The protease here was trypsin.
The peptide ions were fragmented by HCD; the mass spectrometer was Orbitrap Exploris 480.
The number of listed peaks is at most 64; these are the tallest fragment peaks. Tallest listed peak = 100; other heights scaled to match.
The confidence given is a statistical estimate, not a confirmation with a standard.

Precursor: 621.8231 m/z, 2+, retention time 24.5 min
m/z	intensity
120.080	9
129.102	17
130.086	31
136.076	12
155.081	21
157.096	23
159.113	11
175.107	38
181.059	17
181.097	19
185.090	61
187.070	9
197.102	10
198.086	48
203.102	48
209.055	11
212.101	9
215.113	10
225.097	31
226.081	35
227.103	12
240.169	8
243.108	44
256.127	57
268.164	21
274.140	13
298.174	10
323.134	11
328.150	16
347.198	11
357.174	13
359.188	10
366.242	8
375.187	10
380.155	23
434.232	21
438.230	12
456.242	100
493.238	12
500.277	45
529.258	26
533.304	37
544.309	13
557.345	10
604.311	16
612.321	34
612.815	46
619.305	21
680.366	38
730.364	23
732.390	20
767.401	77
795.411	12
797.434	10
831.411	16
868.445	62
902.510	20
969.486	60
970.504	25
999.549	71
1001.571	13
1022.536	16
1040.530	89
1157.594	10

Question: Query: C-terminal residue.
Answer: R (arginine).

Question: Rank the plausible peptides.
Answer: TTATTSFVSTAR (confidence 0.90)

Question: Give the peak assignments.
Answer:
120.08  immonium F
175.11  a(2)+
185.09  b(2)-H2O+
203.10  b(2)+
256.13  b(3)-H2O+
274.14  b(3)+
347.20  y(3)+
357.17  b(4)-H2O+
359.19  internal-VSTA
375.19  b(4)+
434.23  y(4)+
533.30  y(5)+
612.82  p-H2O++
680.37  y(6)+
767.40  y(7)+
868.45  y(8)+
969.49  y(9)+
1022.54  y(10)-H2O+
1040.53  y(10)+

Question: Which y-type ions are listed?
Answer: y3, y4, y5, y6, y7, y8, y9 and y10.

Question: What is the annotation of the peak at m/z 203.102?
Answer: m/z 203.102 is identified as b(2)+, representing the first 2 residues (TT), charge 1+.

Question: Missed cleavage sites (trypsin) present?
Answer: Missed cleavages: none.